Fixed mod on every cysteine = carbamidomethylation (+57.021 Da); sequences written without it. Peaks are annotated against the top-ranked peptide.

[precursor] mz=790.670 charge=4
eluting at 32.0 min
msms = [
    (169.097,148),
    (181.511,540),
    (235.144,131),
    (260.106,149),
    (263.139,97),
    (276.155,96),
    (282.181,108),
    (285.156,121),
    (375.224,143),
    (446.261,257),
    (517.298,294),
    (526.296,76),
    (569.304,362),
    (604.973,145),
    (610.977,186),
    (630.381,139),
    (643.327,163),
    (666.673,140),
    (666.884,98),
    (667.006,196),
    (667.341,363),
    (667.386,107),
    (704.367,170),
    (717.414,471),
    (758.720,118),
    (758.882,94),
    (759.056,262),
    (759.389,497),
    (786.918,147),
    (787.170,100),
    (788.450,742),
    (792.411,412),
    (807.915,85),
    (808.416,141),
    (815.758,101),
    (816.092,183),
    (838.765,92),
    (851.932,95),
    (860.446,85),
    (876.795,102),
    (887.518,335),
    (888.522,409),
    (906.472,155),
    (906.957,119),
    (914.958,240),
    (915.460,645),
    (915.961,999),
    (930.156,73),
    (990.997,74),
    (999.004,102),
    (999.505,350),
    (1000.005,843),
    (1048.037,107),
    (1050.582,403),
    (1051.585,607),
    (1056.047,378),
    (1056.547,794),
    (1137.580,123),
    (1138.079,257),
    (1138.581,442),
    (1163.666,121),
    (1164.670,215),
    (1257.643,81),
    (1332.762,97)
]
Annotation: 276.155 = y2+ +EK; 375.224 = y3+ +V; 446.261 = y4+ +A; 517.298 = y5+ +A; 630.381 = y6+ +L; 717.414 = y7+ +S; 788.450 = y8+ +A; 887.518 = y9+ +V; 1050.582 = y10+ +Y; 1163.666 = y11+ +I; 260.106 = b2+ +VC; 914.958 = b17++; 999.004 = b19++ +PA; 282.181 = internal PAI
First choice: VCVEGPKEKLDSTAVSQPAIYVASLAAVEK
Confidence in the match: fairly confident, 90%
PTMs: only the fixed ones; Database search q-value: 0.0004; Organism: Chlamydomonas reinhardtii; Precursor neutral mass: 3158.651 Da; Order not fixed by the main ion series: V1-C2, V3-Q17, P18-A19, E29-K30

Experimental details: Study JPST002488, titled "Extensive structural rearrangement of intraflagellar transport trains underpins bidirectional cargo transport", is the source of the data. Biological source: Chlamydomonas reinhardtii. Conditions of this sample: strain: CC-4422 (dhc1b-3, mt+); genotype: dhc1b-3 temperature-sensitive dynein-2 heavy chain mutant; material: cilia; treatment: 34 °C for 10 hours, in situ DSSO cross-linking; medium: Tris-acetate-phosphate (TAP); extract: DSSO cross-linked peptides, size exclusion chromatography fraction; fraction: SEC A4. Enzyme used for proteolysis: trypsin. For these measurements the instrument was Orbitrap Eclipse.